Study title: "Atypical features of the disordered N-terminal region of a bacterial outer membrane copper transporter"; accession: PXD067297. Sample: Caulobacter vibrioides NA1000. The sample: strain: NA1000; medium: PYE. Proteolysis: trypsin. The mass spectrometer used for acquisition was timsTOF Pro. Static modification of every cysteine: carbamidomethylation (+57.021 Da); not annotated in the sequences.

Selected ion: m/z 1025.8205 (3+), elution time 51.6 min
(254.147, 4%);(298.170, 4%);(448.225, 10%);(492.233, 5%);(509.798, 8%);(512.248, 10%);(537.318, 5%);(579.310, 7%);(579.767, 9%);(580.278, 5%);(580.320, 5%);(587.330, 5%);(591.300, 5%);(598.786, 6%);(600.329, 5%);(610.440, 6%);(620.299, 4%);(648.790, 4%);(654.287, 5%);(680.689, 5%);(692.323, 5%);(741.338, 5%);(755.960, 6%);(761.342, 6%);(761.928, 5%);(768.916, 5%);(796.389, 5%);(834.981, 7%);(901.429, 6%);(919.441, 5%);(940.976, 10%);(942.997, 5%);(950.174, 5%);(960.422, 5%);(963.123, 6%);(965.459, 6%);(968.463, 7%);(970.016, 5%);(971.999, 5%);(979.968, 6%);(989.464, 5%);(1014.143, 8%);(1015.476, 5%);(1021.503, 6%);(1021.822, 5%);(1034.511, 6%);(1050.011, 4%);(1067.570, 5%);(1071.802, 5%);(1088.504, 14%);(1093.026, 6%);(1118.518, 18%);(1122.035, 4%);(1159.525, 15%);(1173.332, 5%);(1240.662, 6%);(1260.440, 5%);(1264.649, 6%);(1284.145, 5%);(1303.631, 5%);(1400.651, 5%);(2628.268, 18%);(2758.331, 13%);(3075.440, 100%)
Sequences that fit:
* ATFQPTDEVGAPVGEPVTVAEYFGVSEEK with a sodium ion in place of a proton (+21.982 Da) (unlocalised) 40%
Labelled peaks: 492.233: y4, 591.300: y5, 579.767: y10^2, 979.968: y18^2, 1015.476: y19^2, 2628.268: y25, 919.441: y26^3, 968.463: y27^3, 448.225: b4, 761.342: b7, 989.464: b9, 620.299: y11-18^2, 3075.440: prec